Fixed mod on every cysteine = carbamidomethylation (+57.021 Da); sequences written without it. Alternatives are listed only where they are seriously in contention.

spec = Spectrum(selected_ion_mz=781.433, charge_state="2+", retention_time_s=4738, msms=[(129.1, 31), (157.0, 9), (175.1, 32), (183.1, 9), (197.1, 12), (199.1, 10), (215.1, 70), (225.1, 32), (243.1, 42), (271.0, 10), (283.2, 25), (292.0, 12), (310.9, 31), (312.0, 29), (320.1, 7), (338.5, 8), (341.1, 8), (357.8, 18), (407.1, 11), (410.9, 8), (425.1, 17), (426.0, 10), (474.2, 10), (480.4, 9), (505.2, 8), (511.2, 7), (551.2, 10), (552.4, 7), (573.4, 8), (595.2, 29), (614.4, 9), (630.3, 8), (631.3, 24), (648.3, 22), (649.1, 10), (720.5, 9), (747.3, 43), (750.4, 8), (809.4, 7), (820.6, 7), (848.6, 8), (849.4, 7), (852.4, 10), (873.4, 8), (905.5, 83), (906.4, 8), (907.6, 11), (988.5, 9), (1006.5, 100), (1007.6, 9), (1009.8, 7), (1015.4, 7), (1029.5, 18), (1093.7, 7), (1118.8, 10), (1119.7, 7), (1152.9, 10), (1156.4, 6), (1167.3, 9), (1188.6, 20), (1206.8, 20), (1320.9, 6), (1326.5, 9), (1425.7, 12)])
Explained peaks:
175.1 → y1 +R
551.2 → y4 +VNY
648.3 → y5 +P
747.3 → y6 +V
905.5 → y8 +GT
1006.5 → y9 +T
243.1 → b2 +EL
157.0 → y1-18
320.1 → y2-18
630.3 → y5-18
631.3 → y5-17
988.5 → y9-18
1188.6 → y11-18
225.1 → b2-18
1093.7 → b11-17
215.1 → a2
425.1 → b4-18 or y7(2+)
1206.8 → y11 or b12-18
906.4 → y8 M+1
1007.6 → y9 M+1
Sequence: ELLSLTGTVPVNYR 0.99
Molecular formula: C70H116N18O22
Explained intensity: 53%
Protein match: Tumor susceptibility 101b (tsg101b, E7F4Y8)
Protein positions: 53-66

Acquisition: The biological material was derived from Danio rerio. Proteins were digested with trypsin. Instrument: LTQ Orbitrap; fragmentation: HCD. Low-resolution MS/MS; allow 0.5 m/z on fragment masses.